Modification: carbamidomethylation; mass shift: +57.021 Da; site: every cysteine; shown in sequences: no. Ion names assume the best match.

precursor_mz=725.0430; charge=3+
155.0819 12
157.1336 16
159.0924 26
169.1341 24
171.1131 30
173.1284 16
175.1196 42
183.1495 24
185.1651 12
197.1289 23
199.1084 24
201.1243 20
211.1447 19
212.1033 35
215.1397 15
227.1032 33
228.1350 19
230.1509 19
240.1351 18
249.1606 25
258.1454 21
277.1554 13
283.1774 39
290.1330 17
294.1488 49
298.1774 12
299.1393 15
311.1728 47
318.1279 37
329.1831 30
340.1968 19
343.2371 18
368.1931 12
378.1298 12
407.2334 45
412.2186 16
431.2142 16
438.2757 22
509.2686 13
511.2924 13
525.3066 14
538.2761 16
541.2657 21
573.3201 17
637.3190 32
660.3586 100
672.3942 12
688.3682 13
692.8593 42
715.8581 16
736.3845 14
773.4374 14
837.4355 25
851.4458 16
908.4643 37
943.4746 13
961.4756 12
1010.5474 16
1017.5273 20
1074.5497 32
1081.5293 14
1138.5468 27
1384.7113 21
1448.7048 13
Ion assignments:
175.1196: y(1)
637.3190: y(5)
736.3845: y(6)
837.4355: y(7)
1081.5293: y(9)
541.2657: y(9)++
1138.5468: y(10)
1448.7048: y(14)
171.1131: b(2)
258.1454: b(3)
329.1831: b(4)
573.3201: y(5)-CH4SO
773.4374: y(7)-CH4SO
1017.5273: y(9)-CH4SO
509.2686: y(9)-CH4SO++
1074.5497: y(10)-CH4SO
1384.7113: y(14)-CH4SO
715.8581: y(14)-H2O++
240.1351: b(3)-H2O
311.1728: b(4)-H2O
511.2924: b(6)-H2O
230.1509: a(3)
212.1033: internal PGG
298.1774: internal VTP
368.1931: internal PGGVG
Interpretation: VASAVTPVPGGVGPM(ox)TVAM(ox)LMR (prob. 0.65); else VASAVTPVPGGVGPM(ox)TVAMLM(ox)R (prob. 0.25)
Measured neutral mass: 2172.107 Da

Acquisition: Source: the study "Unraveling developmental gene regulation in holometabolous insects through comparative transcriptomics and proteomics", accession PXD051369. Sample species: Bombyx mori. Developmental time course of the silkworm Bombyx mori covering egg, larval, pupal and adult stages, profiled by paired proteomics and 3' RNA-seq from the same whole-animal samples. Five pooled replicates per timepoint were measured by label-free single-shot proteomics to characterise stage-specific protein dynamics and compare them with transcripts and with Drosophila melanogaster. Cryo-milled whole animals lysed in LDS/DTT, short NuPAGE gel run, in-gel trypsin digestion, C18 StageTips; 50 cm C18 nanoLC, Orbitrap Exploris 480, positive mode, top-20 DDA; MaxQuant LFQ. Recorded for this sample: material: whole animal; time: pupa, day 3 post-pupation; stage: pupa. Proteolysis: trypsin. The mass spectrometer used was Orbitrap Exploris 480, with HCD as the fragmentation method.